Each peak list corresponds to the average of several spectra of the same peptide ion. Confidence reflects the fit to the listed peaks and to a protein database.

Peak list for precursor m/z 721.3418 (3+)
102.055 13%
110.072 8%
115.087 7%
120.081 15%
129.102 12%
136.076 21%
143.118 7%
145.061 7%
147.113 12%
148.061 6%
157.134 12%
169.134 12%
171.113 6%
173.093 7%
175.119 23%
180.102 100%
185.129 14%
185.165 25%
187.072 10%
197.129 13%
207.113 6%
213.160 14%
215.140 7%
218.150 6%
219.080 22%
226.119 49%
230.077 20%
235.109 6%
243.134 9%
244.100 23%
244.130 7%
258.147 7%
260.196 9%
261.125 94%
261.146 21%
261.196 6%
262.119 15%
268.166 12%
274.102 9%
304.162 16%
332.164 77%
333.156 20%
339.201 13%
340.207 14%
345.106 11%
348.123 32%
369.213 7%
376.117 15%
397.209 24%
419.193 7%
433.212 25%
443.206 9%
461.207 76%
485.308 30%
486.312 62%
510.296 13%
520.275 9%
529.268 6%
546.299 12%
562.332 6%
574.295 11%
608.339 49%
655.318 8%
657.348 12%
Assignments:
175.119 → y(1) +R
304.162 → y(2) +E
419.193 → y(3) +D
655.318 → y(5) +HV
185.129 → b(2) +IA
433.212 → y(7)-H2O(2+)
157.134 → a(2)
102.055 → immonium E
110.072 → immonium H
Plausible peptides: {"IAEALEQEGSNHEVHVDER": "90%"}
Formula: C89H140N28O35

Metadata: Organism(s): Escherichia coli. The fragments were produced by HCD.